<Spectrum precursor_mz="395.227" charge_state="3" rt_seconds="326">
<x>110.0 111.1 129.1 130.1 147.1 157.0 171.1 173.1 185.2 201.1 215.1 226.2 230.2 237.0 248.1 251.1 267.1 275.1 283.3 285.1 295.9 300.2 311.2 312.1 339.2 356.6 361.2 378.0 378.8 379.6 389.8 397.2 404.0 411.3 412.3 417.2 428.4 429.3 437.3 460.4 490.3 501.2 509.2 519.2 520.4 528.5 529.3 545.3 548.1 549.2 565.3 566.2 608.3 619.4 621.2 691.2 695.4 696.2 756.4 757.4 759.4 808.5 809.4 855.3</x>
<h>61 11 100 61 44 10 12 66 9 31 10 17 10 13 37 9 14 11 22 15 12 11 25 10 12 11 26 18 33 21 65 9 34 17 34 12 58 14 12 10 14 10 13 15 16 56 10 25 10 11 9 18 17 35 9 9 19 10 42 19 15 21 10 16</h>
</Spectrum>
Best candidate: KSIVHEEITK
Estimated probability: 99%
Mods: none
Formula: C52H90N14O17
Protein match: Titin (TTN, Q8WZ42)
Residues: 33945-33954
Species: Homo sapiens
Observed mass: 1182.659 Da
Cleavage: one end was not made by the enzyme
Order not fixed by the main ion series: S2-I3
What each peak is: 147.1 -> y1 +K, 248.1 -> y2 +T, 361.2 -> y3 +I, 490.3 -> y4 +E, 619.4 -> y5 +E, 756.4 -> y6 +H, 378.8 -> y6++, 855.3 -> y7 +V, 528.5 -> y9++ +SI, 565.3 -> b5, 283.3 -> b5++, 412.3 -> b7++ +EE, 129.1 -> y1-H2O, 311.2 -> b3-H2O, 428.4 -> y7++ or b4, 110.0 -> H immonium, 757.4 -> y6 isotope

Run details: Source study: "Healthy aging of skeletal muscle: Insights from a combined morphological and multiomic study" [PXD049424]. The sample was sourced from Homo sapiens. Recorded for this sample: material: skeletal muscle biopsy; clinical group: healthy (no neuromuscular disorder); extract: whole tissue protein lysate, tryptic digest. Digestion enzyme: trypsin. These are HCD spectra acquired on Orbitrap Fusion Lumos. Fragment tolerance: 0.5 m/z.